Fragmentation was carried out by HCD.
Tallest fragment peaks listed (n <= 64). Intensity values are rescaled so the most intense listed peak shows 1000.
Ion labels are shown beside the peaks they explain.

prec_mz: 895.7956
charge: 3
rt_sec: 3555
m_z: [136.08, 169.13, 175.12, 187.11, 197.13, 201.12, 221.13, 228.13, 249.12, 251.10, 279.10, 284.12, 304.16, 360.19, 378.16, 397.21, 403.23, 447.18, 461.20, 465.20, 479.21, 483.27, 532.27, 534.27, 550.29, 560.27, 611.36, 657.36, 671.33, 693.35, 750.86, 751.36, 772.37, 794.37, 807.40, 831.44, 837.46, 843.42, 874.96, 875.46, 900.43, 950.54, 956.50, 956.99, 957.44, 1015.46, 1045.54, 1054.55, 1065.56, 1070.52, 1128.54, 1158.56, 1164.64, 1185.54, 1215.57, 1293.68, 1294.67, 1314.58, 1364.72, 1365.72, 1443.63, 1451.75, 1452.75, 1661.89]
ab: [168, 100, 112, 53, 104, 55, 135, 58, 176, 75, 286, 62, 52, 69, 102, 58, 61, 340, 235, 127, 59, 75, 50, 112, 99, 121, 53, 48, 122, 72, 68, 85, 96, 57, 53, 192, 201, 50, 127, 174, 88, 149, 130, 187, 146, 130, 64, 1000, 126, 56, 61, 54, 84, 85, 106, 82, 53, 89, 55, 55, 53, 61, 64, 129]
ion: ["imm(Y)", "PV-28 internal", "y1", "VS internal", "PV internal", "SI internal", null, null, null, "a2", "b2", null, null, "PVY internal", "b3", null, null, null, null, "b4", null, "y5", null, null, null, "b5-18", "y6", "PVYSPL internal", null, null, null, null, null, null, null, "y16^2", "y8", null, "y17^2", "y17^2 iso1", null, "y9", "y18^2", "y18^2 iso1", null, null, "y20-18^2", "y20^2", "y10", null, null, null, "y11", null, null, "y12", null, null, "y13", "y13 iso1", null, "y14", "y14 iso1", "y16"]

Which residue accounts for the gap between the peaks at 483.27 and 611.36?
The step is 128.09; lysine (K) has residue mass 128.09 and matches it.

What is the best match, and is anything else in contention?
YDVSIPVYSPLSAEVDLPEKGPGPR
How sure: firm, 99%

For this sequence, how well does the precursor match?
Expected m/z 895.7972; deviation -1.8 ppm.

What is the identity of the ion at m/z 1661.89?
m/z 1661.89 corresponds to y16, i.e. the last 16 residues (PLSAEVDLPEKGPGPR), charge 1+.

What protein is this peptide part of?
Exostosin-2 (EXT2, Q93063), residues 226 to 250.